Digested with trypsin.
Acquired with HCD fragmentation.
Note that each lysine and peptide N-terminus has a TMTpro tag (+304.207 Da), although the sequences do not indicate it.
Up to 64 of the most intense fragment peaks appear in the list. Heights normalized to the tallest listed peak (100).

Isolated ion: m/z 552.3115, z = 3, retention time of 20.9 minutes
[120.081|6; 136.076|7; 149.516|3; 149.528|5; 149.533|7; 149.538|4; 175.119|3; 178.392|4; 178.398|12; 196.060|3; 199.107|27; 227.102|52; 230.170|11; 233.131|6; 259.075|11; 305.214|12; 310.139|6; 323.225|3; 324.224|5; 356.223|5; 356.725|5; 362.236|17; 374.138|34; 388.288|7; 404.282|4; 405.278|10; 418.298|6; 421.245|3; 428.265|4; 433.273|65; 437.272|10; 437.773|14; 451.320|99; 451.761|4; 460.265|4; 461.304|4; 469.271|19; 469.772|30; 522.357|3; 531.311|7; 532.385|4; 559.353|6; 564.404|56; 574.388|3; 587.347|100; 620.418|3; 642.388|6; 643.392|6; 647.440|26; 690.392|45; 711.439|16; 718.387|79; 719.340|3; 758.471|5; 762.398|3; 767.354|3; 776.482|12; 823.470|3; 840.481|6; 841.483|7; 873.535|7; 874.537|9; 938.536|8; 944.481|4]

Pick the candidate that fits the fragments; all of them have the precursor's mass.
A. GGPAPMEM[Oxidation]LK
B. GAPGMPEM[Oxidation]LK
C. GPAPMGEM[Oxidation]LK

B, i.e. GAPGMPEM[Oxidation]LK. b and y ions that find a matching peak: 8 for A, 11 for B and 7 for C.

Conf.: 99%
Fragment ions: int(PE-CO) at 199.107, int(PE) at 227.102, cleaved tag at 305.214, y3-CH4SO^2 at 324.224, y3^2 at 356.223, b1 at 362.236, int(PEM[Oxidation]) at 374.138, a2 at 405.278, b2 at 433.273, y5-CH4SO^2 at 437.272, y1 at 451.320, y5-H2O^2 at 460.265, y5^2 at 469.271, a4 at 559.353, y2 at 564.404, b4 at 587.347, y3-CH4SO at 647.440, a5 at 690.392, y3 at 711.439, b5 at 718.387, y4-CH4SO at 776.482, y4 at 840.481, y4 13C at 841.483, y5-CH4SO at 873.535, b7 at 944.481